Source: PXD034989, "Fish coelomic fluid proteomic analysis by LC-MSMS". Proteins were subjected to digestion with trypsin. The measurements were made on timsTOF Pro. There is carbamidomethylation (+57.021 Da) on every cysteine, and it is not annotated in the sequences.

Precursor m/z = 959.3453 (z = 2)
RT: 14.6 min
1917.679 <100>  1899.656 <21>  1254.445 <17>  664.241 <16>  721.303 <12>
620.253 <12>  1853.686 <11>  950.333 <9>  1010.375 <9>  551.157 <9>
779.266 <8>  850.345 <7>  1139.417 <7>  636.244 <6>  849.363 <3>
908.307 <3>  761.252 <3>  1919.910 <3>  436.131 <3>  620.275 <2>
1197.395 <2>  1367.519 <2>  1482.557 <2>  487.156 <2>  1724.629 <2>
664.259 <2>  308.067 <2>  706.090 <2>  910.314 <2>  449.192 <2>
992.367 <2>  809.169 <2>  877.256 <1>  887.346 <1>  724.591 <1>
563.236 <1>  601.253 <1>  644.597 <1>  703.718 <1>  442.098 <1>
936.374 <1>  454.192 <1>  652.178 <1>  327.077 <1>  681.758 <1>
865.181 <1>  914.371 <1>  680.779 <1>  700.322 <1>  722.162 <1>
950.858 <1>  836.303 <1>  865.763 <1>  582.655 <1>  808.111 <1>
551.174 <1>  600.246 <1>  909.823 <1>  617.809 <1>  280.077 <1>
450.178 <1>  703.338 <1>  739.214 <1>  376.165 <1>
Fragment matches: y3 = 449.19 | y4 = 563.24 | y5 = 620.25 | y6 = 721.30 | y7 = 850.35 | y8 = 1010.38 | y9 = 1139.42 | y10 = 1254.45 | y11 = 1367.52 | y12 = 1482.56 | b3 = 436.13 | b4 = 551.16 | b5 = 664.24 | b6 = 779.27 | b7 = 908.31 | b9 = 1197.40 | y8-H2O = 992.37 | b4-CH4SO = 487.16 | b5-CH4SO = 600.25 | b6-H2O = 761.25 | a2 = 280.08 | a5 = 636.24 | prec-H2O²⁺ = 950.33 | prec = 1917.68
ID: M(ox)CQDIDECETGNNCR
Match probability: 99%
Modified residues: oxidation on M1 | Error: +0.2 ppm | Backbone bonds with an ion: 10 of 14 | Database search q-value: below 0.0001 | Precursor neutral mass: 1916.676 Da